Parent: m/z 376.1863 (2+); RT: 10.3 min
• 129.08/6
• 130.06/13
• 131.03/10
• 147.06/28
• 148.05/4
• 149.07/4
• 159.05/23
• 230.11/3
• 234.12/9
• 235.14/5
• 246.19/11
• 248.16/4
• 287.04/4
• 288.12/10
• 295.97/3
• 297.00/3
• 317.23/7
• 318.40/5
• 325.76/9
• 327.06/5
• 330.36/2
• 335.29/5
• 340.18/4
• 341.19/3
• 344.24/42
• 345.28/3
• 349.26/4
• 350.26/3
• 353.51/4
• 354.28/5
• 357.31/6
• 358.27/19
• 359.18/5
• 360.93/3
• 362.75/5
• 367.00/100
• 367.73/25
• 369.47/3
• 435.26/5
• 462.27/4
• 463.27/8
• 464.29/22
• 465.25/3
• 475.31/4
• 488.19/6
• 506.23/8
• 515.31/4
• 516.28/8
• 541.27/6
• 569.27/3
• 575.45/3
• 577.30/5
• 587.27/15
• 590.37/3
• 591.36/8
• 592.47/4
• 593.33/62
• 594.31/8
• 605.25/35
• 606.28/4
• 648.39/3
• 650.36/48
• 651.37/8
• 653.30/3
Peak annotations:
y1 +K 147.06
y2 +V 246.19
y3 +A 317.23
y4 +M(+15.99) 464.29
y5 +E 593.33
y6 +G 650.36
y6 2+ 325.76
b2 +TG 159.05
b3 +E 288.12
b4 +M(+15.99) 435.26
b5 +A 506.23
b6 +V 605.25
y1-H2O 129.08
y1-NH3 130.06
b5-H2O 488.19
b6-H2O 587.27
precursor-H2O 2+ 367.00
y4 isotope 465.25
y5 isotope 594.31
b6 isotope 606.28
y6 isotope 651.37
Peptide call: TGEM(+15.99)AVK
Est. probability: 99%
PTMs: oxidation on M4
Formula: C30H54N8O12S
Monoisotopic mass: 750.3582 Da
Share of listed intensity explained: 62%
Cleavages seen: 6 of 6
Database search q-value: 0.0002
Protein match: ABC-type transport system, sugar-family extracellular solute-binding protein (CD630_08730, Q18A65)
Residues the ladder does not order: none

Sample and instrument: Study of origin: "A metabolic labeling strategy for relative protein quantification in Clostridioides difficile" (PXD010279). Origin (species): Clostridioides difficile 630. The sample: strain: 630Δerm; material: cells; extract: cytosolic protein fraction; medium: brain heart infusion (BHI) complex medium; time: late exponential phase; internal standard: 15N-labelled cells grown on 15N-CDCM. The proteins had been digested by trypsin. Precursors were fragmented using CID; instrument: LTQ Orbitrap Velos. MS2 resolution: low (0.5 m/z tolerance).